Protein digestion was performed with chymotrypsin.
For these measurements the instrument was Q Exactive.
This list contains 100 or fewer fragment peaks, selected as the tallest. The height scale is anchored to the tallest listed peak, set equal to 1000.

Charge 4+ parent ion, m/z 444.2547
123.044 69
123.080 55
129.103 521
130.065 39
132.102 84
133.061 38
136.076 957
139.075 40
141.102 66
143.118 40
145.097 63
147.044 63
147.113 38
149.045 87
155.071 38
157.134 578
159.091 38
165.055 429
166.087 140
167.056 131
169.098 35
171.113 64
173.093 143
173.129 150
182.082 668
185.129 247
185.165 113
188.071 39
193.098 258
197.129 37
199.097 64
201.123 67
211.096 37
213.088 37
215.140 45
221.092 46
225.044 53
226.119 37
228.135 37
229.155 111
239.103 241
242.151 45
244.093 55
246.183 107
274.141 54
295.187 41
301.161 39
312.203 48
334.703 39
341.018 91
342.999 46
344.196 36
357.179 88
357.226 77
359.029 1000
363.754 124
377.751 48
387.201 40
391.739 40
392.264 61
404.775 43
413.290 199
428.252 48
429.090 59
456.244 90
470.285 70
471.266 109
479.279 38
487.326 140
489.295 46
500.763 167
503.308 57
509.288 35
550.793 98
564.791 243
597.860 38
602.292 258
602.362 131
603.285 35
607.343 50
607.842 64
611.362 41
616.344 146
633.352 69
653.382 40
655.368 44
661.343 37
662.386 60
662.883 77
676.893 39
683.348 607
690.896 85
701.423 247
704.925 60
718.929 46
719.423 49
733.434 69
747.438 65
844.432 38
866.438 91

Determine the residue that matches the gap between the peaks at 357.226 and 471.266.
A difference of 114.040 is observed; it matches asparagine (N), residue mass 114.043.

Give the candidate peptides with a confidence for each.
SLRNPDKRVKELVGY (99%)

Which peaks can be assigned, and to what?
136.08 is imm. Y, 173.13 is a2+, 182.08 is y1+, 201.12 is b2+, 221.09 is y2-H2O+, 239.10 is y2+, 357.23 is b3+, 471.27 is b4+, 597.86 is b10++, 653.38 is b11-H2O++, 662.39 is b11++, 662.88 is b11++ isotope, 683.35 is b6+, 718.93 is b12++

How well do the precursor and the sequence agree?
The error is 0.0 ppm, given a calculated m/z of 444.2547.